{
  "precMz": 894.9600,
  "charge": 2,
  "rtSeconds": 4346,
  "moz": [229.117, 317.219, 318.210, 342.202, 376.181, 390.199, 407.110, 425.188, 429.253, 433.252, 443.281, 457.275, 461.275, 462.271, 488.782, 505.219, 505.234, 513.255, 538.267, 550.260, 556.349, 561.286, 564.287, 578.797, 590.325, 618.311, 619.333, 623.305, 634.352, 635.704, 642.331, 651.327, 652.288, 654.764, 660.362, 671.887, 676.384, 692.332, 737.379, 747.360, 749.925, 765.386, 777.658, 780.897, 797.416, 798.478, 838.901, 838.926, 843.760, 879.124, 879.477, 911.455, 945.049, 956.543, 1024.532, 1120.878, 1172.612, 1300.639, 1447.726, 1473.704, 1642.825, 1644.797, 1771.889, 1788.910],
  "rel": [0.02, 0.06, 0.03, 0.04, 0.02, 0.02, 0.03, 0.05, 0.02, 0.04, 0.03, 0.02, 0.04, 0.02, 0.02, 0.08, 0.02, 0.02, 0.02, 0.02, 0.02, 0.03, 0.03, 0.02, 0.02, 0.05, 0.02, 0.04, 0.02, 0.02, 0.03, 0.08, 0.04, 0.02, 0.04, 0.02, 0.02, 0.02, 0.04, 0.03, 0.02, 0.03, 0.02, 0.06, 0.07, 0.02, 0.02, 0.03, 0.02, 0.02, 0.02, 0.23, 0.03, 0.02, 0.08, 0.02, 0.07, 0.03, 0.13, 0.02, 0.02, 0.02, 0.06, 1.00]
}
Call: LDIFEFLNHVEDGLK
Probability: 99%
Other candidates: none in contention
Formula: C83H125N19O25; Precursor error: -2.2 ppm; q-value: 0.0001; Order not shown by the fragments: L1-D2, E11-D12, G13-L14
Ion assignments: 1788.910 [parent]; 911.455 [y8]; 1447.726 [y12]; 1024.532 [y9]; 797.416 [y7]; 780.897 [y13++]; 317.219 [y3]; 618.311 [b5]; 342.202 [b3]; 737.379 [a6]; 660.362 [y6]; 765.386 [b6]; 1300.639 [y11]; 561.286 [y5]; 747.360 [b6-H2O]; 1642.825 [b14]; 390.199 [y7-H2O++]; 229.117 [b2]

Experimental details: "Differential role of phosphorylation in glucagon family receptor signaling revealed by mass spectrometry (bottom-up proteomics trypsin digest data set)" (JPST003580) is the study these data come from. Species of origin: Homo sapiens. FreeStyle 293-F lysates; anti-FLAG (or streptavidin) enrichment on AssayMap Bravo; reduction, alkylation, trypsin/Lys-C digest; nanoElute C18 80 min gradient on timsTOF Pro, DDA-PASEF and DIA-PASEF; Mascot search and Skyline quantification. The sample: strain: FreeStyle 293-F; material: cells; treatment: glucagon (1-29); dose: 1 µM; time: 10 min. The proteins had been digested by trypsin.